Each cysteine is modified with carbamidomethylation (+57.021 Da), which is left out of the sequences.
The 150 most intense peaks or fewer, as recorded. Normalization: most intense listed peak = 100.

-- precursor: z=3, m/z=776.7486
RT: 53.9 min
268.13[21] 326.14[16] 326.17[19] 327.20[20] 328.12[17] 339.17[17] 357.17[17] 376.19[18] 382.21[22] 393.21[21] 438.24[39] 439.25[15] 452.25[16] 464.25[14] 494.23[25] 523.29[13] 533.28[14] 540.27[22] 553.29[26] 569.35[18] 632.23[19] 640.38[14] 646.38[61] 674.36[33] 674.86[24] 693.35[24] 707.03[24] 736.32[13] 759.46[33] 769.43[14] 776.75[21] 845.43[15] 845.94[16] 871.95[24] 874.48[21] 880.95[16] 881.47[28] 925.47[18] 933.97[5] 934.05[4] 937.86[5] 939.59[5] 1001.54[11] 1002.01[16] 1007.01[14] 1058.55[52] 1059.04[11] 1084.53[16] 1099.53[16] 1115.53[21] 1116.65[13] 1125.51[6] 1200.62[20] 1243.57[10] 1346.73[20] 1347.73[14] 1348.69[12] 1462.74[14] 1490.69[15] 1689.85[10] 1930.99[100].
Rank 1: VLNAGLAEVDPDLFDIIEKEK
Est. probability: 90%
Mods: none
Formula: C105H170N24O35
Precursor mass error: -0.9 ppm
Matched intensity: 40%
Species: Chlamydomonas reinhardtii
Order taken from the database: V1-L2, G5-L6, E8-D10, P11-F14, I17-K21
Assigned peaks: 646.38 (y5), 759.46 (y6), 874.48 (y7), 1346.73 (y11), 1689.85 (y14), 845.43 (y14(2+)), 880.95 (y15(2+)), 1930.99 (y17), 1001.54 (y18(2+)), 1058.55 (y19(2+)), 327.20 (b3), 1116.65 (y9-H2O), 871.95 (y15-H2O(2+)), 438.24 (b5-NH3), 776.75 (prec(3+)), 845.94 (y14(2+) isotope), 1347.73 (y11 isotope)

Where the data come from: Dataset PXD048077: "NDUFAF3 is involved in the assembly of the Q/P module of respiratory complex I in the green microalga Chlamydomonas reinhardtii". Organism: Chlamydomonas reinhardtii. The sample: material: purified mitochondria; extract: immunoprecipitation eluate. The peptides come from proteins digested with trypsin. Note that the instrument was Q Exactive.